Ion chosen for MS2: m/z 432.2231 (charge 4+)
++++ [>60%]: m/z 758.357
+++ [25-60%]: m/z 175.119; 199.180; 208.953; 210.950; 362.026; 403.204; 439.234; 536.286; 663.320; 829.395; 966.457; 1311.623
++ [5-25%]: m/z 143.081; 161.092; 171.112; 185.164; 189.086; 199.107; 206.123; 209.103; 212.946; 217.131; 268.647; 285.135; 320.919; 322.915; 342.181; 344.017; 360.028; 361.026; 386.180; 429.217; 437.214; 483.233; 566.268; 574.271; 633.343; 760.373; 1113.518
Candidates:
  LLSTPTFHAPSHFDR (99%)
Monoisotopic mass: 1724.8635 Da
Share of listed intensity explained: 38%
Backbone bonds with an ion: 8 of 14
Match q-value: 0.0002
Protein: Pre-mRNA-processing factor 39 (prp-39, Q22961)
Protein positions: 243-257
Protein's organism: Caenorhabditis elegans
Observed mass: 1724.863 Da
Residues whose order the peaks leave open: L1-T4, P5-T6, P10-S11, F13-D14
Fragment ions: 175.119 y1 +R, 437.214 y3 +FD, 574.271 y4 +H, 758.357 y6 +PS, 829.395 y7 +A, 966.457 y8 +H, 1113.518 y9 +F, 1311.623 y11 +PT, 199.180 a2, 386.180 int. TFH, 483.233 int. PTFH

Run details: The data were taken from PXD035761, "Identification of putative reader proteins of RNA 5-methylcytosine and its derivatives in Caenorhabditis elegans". Organism: Caenorhabditis elegans. Conditions of this sample: material: whole worm lysate, RNA bait pulldown; time: gravid adult; medium: NGM plates with E. coli HB101. The proteins had been digested by trypsin. Measurements were performed with Q Exactive as the instrument. Where isotope peaks gave a fragment's charge, it was converted to its singly charged m/z.